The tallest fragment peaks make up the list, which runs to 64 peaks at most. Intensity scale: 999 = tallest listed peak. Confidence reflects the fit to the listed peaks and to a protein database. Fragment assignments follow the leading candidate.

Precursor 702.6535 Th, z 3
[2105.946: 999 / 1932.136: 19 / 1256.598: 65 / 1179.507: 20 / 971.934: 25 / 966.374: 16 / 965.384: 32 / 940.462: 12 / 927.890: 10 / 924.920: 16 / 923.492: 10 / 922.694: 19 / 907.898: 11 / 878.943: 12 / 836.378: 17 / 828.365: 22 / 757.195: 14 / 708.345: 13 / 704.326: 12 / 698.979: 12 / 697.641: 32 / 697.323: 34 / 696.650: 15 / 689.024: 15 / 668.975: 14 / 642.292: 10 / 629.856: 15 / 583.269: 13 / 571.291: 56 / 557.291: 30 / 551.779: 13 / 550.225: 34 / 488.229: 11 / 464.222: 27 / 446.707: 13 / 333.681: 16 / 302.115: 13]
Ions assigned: b8 2+ at 464.222, y4 at 550.225, b9 2+ at 571.291, p-H2O 3+ at 696.650, b7 at 828.365, b13 2+ at 836.378, y7 at 965.384, y15 2+ at 971.934, y8 at 1179.507, b10 at 1256.598, p at 2105.946
Likeliest peptide: YPMEHGIVK(hib)DWNDMER
Probability: 0.40
Other candidates: none in contention
Neutral mass: 2104.939 Da

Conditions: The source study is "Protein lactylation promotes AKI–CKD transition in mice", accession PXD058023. Species sampled: Mus musculus. Recorded for this sample: material: kidney. Digested with trypsin. The mass spectrometer used for acquisition was timsTOF Pro. Fragment peaks have been charge-reduced to 1+ wherever their charge could be determined.